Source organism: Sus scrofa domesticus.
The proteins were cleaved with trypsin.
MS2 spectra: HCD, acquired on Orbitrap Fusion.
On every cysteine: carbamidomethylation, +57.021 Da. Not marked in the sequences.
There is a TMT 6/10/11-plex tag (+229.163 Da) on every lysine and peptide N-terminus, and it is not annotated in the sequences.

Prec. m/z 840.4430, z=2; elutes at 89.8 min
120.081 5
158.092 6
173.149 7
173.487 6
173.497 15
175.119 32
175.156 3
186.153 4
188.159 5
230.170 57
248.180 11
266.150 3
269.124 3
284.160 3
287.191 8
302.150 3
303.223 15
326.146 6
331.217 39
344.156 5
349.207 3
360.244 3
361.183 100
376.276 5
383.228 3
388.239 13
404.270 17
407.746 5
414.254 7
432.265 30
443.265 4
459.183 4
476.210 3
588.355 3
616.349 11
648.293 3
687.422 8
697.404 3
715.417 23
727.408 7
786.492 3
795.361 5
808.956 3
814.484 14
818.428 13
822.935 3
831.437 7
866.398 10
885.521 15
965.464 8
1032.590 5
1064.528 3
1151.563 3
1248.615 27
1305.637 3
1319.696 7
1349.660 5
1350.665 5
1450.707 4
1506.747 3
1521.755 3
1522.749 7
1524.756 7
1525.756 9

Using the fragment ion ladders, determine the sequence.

The precursor at m/z 840.4430 with charge 2+ has a neutral mass of 1678.871 Da.

Reading the y ions from the C-terminus, with water plus a proton (19.018) as the start:
y1 175.119: +156.101 = R
y(n) 361.183: +186.064 = a mass that would fit W, or A + D, or E + G
y(n) 476.210: +115.027 = D
y(n) 648.293: +172.083 = a mass that would fit A + T
y(n) 795.361: +147.068 = F
y(n) 866.398: +71.037 = A
y(n) 965.464: +99.066 = V
y(n) 1064.528: +99.064 = V
y(n) 1151.563: +87.035 = S
y(n) 1248.615: +97.052 = P
y(n) 1349.660: +101.045 = T
Spacing between the final y ion and MH+: 330.22 = T with the terminal +229.16

Reading the b ions from the N-terminus, with a proton (1.007) as the start:
b1 331.217: +330.210 = T with the terminal +229.16
b2 432.265: +101.048 = T
b4 616.349: +184.084 = a mass that would fit P + S
b5 715.417: +99.068 = V
b6 814.484: +99.067 = V
b7 885.521: +71.037 = A
b8 1032.590: +147.069 = F
b(n) 1319.696: +287.106 = an unassigned stretch
Last b ion to MH+ minus water: 342.17 = a mass that would fit R + W

So far the sequence reads TTPSVVAF[172.083 Da]D[186.064 Da]R, with masses in place of the unread parts.

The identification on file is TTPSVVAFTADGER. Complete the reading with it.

Gap 172.083 -> TA (172.085)
Gap 186.064 -> GE (186.064)
Peptide mass: 1678.873 Da (calculated).

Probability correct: 99%
Peak identities: 120.08 is F immonium, 158.09 is y1-NH3, 175.12 is y1, 230.17 is tag ion, 266.15 is int PSV-H2O, 284.16 is int PSV, 303.22 is a1, 331.22 is b1, 344.16 is y3-NH3, 361.18 is y3, 383.23 is int PSVV, 404.27 is a2, 414.25 is b2-H2O, 432.27 is b2, 459.18 is y4-NH3, 476.21 is y4, 588.36 is a4, 616.35 is b4, 648.29 is y6, 687.42 is a5, 697.40 is b5-H2O, 715.42 is b5, 786.49 is a6, 795.36 is y7, 814.48 is b6, 831.44 is precursor-H2O²⁺, 866.40 is y8, 885.52 is b7, 965.46 is y9, 1032.59 is b8, 1064.53 is y10, 1151.56 is y11, 1248.62 is y12, 1319.70 is b11, 1349.66 is y13, 1350.67 is y13 M+1